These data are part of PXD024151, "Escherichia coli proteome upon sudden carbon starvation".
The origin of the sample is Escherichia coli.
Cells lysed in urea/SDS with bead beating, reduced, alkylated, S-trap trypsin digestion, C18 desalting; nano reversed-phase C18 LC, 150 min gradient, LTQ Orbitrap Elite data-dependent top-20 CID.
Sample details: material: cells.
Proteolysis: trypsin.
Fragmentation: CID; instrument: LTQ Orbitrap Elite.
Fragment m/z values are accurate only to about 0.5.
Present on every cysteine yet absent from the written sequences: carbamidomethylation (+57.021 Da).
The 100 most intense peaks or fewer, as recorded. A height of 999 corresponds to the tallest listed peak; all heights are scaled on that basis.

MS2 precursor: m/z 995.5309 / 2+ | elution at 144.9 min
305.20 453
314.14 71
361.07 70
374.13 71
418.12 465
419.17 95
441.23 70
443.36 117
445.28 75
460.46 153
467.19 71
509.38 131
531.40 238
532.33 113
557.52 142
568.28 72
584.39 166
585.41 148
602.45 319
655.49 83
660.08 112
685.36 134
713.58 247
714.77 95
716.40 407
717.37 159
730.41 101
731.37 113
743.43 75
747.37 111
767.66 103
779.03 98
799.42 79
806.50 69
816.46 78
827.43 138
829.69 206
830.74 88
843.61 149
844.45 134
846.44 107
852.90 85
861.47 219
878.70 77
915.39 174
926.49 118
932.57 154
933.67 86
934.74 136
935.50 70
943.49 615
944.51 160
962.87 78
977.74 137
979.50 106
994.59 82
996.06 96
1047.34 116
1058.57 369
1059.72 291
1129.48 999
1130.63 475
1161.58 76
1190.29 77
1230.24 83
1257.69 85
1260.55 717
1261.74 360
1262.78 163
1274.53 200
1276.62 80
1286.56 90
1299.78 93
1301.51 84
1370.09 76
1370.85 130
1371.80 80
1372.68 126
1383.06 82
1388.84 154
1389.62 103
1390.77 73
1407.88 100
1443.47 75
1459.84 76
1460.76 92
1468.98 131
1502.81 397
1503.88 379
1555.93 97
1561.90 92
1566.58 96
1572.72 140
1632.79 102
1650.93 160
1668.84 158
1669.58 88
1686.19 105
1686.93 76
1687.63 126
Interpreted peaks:
| m/z | ion |
|---|---|
| 305.20 | y3 +ASK |
| 418.12 | y4 +I |
| 531.40 | y5 +L |
| 716.40 | y7 +NA |
| 829.69 | y8 +I |
| 943.49 | y9 +N |
| 1058.57 | y10 +D |
| 1129.48 | y11 +A |
| 1260.55 | y12 +M |
| 1502.81 | y14 +NQ |
| 730.41 | b7 |
| 861.47 | b8 +M |
| 932.57 | b9 +A |
| 1047.34 | b10 +D |
| 1161.58 | b11 +N |
| 1274.53 | b12 +I |
| 1459.84 | b14 +NA |
| 1572.72 | b15 +L |
| 926.49 | y9-NH3 |
| 1632.79 | y15-NH3 |
| 816.46 | y15-H2O++ |
| 915.39 | b9-NH3 |
| 1257.69 | b12-NH3 |
| 1668.84 | b16-NH3 |
| 584.39 | b6-H2O or y6-H2O |
| 602.45 | y6 or b6 |
| 1388.84 | y13 or b13 |
| 419.17 | y4 isotope |
| 532.33 | y5 isotope |
| 717.37 | y7 isotope |
| 830.74 | y8 isotope |
| 933.67 | b9 isotope |
| 944.51 | y9 isotope |
| 1059.72 | y10 isotope |
| 1130.63 | y11 isotope |
| 1261.74 | y12 isotope |
| 1503.88 | y14 isotope |
Possible peptides:
#1 LGVAFNQMADNINALIASK [0.99]
Mods: none
Monoisotopic mass: 1989.0353 Da
Intensity explained: 59%
Bonds covered: 10 of 18
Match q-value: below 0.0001
From protein: Sensor protein RstB (rstB, P18392)
Protein positions: 194-212
Neutral mass: 1989.047 Da
Residues the ladder does not order: L1-F5, N6-Q7, N13-A14, A17-K19